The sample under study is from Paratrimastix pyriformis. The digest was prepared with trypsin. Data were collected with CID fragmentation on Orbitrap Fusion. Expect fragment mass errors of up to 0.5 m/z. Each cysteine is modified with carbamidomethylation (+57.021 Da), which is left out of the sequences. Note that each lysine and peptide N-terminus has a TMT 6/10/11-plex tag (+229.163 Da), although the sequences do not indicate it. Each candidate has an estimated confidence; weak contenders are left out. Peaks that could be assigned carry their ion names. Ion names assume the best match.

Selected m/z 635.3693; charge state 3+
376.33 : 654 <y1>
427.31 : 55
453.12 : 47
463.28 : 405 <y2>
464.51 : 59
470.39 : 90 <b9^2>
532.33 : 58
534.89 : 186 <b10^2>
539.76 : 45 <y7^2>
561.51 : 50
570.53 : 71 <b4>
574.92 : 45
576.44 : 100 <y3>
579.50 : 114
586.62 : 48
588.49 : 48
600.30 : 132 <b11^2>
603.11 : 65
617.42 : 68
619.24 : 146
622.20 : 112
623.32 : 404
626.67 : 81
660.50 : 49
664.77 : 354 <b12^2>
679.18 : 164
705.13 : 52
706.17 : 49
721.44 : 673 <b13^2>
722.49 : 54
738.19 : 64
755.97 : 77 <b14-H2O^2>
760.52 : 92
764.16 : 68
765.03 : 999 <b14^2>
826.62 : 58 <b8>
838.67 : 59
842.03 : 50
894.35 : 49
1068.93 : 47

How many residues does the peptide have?
Number of residues: 15.

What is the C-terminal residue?
Lysine, i.e. K.

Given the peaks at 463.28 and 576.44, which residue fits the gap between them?
A difference of 113.16 is observed; it matches leucine or isoleucine (L/I), residue mass 113.08.

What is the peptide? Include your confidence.
AVVAGAGAIEMELSK [0.99]

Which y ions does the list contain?
y1, y2, y3 and y7.

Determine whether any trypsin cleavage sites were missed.
Missed sites: 0.